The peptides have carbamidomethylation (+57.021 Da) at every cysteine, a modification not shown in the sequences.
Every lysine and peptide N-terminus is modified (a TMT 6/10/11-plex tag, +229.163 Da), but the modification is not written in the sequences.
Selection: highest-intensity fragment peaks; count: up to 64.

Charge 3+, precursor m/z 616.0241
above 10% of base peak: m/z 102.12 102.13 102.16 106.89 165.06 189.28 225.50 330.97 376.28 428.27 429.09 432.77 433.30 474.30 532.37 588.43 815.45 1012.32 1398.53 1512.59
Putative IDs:
1) DVIEEVTEAVVGK: probable
Modifications: only the fixed ones
Molecular formula: C76[13C]8H142N16[15N]2O27
Monoisotopic mass: 1845.0501 Da
Backbone bonds with an ion: 4 of 12
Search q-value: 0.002
Measured neutral mass: 1845.050 Da
Identified fragments:
376.28,y1
433.30,y2
532.37,y3
815.45,b5

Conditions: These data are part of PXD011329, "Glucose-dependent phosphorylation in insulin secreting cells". The analysed material came from Rattus norvegicus. Recorded for this sample: strain: INS-1E; material: cell lysate; medium: Krebs-Ringer bicarbonate HEPES buffer; multiplexed conditions: high glucose 16.7 mM and low glucose 2.5 mM at 5, 30 and 60 min. The digestion used trypsin. Instrument: LTQ Orbitrap Elite.